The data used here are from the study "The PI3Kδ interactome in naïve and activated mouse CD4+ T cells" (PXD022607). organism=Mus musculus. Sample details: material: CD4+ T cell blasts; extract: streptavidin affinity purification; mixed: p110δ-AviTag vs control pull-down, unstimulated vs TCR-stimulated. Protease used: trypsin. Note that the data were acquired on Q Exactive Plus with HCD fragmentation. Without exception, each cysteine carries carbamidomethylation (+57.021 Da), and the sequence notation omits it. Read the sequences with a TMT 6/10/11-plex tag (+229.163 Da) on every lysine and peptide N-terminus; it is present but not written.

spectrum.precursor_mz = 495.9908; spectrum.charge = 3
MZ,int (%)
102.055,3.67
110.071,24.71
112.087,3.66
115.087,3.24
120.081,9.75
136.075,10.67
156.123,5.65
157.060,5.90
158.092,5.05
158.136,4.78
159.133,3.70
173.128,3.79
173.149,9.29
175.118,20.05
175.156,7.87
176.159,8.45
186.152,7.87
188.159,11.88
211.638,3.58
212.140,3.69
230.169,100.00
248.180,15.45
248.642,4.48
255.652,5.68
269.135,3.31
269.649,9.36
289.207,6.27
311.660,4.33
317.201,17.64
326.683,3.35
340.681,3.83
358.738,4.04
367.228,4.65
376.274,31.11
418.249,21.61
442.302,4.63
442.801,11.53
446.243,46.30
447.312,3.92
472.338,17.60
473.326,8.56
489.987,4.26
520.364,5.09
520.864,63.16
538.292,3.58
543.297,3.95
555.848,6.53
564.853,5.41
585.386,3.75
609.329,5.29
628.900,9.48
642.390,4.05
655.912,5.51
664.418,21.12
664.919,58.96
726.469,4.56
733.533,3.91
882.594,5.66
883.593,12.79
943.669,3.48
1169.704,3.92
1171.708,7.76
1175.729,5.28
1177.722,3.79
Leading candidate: SEPPLKK
Chance of being right: 99%
Formula: C60[13C]12H123N12[15N]3O17; Cleavages seen: 5 of 6; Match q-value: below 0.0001; Source protein: E3 ubiquitin-protein ligase RBBP6 (Rbbp6, P97868); Species: Mus musculus
Assigned peaks: 102.055: immonium E; 230.169: tag ion; 289.207: a1; 317.201: b1; 376.274: y1; 418.249: a2; 446.243: b2; 472.338: y4 2+; 489.987: precursor-H2O 3+; 520.864: y5 2+; 543.297: b3; 555.848: b6 2+; 585.386: y6 2+; 733.533: y2; 943.669: y4